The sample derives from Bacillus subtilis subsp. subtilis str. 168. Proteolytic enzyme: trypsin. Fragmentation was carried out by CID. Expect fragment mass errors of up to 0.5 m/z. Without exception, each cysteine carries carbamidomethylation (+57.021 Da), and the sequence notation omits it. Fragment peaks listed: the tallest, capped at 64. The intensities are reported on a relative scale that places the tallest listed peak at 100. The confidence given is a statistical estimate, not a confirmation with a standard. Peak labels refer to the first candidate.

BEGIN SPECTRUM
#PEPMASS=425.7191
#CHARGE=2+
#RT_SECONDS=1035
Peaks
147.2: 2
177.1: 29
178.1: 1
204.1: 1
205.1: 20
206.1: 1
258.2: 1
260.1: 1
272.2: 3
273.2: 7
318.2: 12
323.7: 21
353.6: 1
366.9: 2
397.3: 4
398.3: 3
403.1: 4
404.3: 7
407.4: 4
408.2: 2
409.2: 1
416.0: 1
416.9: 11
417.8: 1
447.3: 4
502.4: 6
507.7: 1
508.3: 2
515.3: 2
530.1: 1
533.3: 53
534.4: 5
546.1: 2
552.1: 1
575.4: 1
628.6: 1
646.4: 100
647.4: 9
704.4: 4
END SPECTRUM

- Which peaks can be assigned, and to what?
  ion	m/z
y1	147.2
a2	177.1
b2	205.1
b3	318.2
y5^2+	323.7
y6^2+	397.3
y3	404.3
p-18^2+	416.9
b4	447.3
y4-18	515.3
y4	533.3
y4 13C	534.4
b5	575.4
y5	646.4
y5 13C	647.4
b6	704.4

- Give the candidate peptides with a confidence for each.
  GFIEQEK
Confidence: 99%

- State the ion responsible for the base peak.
  The peak at m/z 646.4 belongs to y5, i.e. the last 5 residues (IEQEK), charge 1+.